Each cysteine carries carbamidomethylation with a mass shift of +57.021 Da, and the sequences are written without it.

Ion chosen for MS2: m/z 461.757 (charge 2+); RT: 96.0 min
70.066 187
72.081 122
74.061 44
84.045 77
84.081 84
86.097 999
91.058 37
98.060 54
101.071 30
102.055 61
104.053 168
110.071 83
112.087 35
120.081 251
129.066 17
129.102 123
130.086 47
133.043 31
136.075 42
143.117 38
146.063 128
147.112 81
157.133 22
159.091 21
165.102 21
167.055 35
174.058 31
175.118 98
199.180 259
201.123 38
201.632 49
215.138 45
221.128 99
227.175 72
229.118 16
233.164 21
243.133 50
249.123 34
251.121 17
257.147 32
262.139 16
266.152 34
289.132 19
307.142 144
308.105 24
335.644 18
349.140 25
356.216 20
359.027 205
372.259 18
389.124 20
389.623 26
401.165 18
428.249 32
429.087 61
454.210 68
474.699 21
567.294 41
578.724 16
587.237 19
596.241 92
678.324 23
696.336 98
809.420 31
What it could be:
#1 LLELFCK: 99%
PTMs: only the fixed ones; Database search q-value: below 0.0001; Measured neutral mass: 921.499 Da
Identified fragments:
imm. L/I: 86.097
a2: 199.180
imm. F: 120.081
y2: 307.142
y1-H2O: 129.102
y5: 696.336
imm. K-NH3: 84.081
y1: 147.112
imm. E-H2O: 84.045
b2: 227.175
y3: 454.210
imm. E: 102.055
internal LE: 243.133
y1-NH3: 130.086
internal LE-CO: 215.138
y4: 567.294
y6: 809.420
imm. C(cam): 133.043
internal FC: 308.105
y5-H2O: 678.324
b3: 356.216
y2-H2O: 289.132

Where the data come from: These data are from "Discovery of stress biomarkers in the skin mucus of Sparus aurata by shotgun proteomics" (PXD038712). Biological source: Sparus aurata. Sample conditions: material: skin mucus; treatment: hypoxia. Digestion enzyme: trypsin. Instrument of acquisition: Q Exactive.